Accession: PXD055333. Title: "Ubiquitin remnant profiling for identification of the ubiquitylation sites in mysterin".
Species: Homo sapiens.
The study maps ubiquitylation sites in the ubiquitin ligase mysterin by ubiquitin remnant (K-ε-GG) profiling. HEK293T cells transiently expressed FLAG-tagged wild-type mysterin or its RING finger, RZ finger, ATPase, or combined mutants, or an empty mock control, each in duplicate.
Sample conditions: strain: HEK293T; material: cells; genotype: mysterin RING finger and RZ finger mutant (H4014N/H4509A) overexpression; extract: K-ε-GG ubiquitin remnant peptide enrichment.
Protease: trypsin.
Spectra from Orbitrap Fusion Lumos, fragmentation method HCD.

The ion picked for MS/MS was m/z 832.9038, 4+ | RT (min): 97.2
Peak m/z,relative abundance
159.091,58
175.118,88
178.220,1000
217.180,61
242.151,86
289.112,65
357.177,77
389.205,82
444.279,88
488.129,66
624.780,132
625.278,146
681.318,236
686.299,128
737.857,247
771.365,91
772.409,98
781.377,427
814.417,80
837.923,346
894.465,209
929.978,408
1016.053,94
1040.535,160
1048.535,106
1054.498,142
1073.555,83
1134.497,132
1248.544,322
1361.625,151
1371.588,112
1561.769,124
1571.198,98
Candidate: GLADKQGPEEC(cam)DAVALLSLINSC(cam)DHFVVDR, probability 0.90
PTMs: carbamidomethylation on C11 and carbamidomethylation on C23
Chemical formula: C141H226N40O49S2
Monoisotopic mass: 3327.5864 Da
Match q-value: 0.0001
Protein match: Uncharacterized protein CXorf38 (CXorf38, Q8TB03)
Protein's organism: Homo sapiens
Measured neutral mass: 3327.586 Da
What each peak is: 781.38 -> y13 2+; 929.98 -> y16 2+; 837.92 -> y14 2+; 1248.54 -> y10; 737.86 -> y12 2+; 681.32 -> y11 2+; 894.47 -> y15 2+; 1361.63 -> y11; 625.28 -> y10 2+ iso1; 1134.50 -> y9; 624.78 -> y10 2+; 686.30 -> b13 2+; 1561.77 -> y13; 1371.59 -> b13; 772.41 -> y6; 175.12 -> y1; 242.15 -> b3; 357.18 -> b4